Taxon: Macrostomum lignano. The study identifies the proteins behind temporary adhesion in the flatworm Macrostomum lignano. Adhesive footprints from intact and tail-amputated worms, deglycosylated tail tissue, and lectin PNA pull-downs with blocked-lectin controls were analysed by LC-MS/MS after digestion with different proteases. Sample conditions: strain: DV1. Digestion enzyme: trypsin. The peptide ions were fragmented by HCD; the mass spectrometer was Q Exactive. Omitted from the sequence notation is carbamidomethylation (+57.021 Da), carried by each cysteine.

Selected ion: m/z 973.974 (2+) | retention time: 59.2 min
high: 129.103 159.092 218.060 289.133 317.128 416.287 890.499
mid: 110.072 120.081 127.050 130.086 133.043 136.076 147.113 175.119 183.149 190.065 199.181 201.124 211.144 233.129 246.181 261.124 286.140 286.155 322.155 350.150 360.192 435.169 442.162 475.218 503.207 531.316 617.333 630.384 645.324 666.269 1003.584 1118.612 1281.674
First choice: CGVWYYDLPYVDGLVK
Estimated confidence: 0.99
Other candidates: none close
PTMs: only the fixed ones
Monoisotopic mass: 1945.9284 Da
Share of listed intensity explained: 88%
Cleavages seen: 12 of 15
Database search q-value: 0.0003
Fragment matches: 129.103: y1-H2O; 130.086: y1-NH3; 133.043: a1; 136.076: immonium Y; 147.113: y1; 159.092: immonium W; 183.149: int LP-CO; 190.065: a2; 211.144: int LP; 218.060: b2; 233.129: int PY-CO; 246.181: y2; 261.124: int PY; 286.140: int DGL; 286.155: int VW; 289.133: a3; 317.128: b3; 322.155: int WY-CO; 350.150: int WY; 360.192: int PYV; 416.287: y4; 442.162: int YYD; 475.218: int PYVD; 503.207: b4; 531.316: y5; 630.384: y6; 645.324: int PYVDGL; 666.269: b5; 890.499: y8; 1003.584: y9; 1118.612: y10; 1281.674: y11